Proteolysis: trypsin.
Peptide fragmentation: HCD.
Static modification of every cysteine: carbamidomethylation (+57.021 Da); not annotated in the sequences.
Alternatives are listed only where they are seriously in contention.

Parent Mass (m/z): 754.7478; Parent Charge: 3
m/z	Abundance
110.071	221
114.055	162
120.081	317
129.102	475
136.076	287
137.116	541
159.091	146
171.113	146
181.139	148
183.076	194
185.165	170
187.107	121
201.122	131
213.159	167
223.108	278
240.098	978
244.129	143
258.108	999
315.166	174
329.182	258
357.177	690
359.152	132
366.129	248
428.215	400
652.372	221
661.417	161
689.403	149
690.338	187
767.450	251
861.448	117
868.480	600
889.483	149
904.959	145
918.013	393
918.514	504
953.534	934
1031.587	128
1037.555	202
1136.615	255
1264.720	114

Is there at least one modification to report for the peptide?
Yes. Modification entry: acetylation on the N-terminus.

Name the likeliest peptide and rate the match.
{"[+42.0106]-ASGVAVSDGVIKVFNDMKVRK": "99%"}

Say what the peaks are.
ion	m/z
b1	114.06
Imm-F	120.08
y1-H2O	129.10
int VA	171.11
b2-H2O	183.08
int VI-CO	185.17
int VS	187.11
int VI	213.16
b3-H2O	240.10
int SGV	244.13
b3	258.11
int SGVA	315.17
a4	329.18
b4	357.18
b5	428.22
y5	661.42
y11(2+)	689.40
y13(2+)	767.45
y15(2+)	868.48
y16(2+)	918.01
y16(2+) M+1	918.51
y17(2+)	953.53
y19(2+)	1031.59
y8	1037.56
y9	1136.62
y10	1264.72

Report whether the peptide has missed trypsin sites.
The chain stayed uncut after K12, K18 and R20, which makes 3.

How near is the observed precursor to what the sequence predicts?
Referenced to the computed m/z of 754.7473, the error is +0.6 ppm.

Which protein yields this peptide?
Cofilin-1 (CFL1, P23528), residues 2 to 22.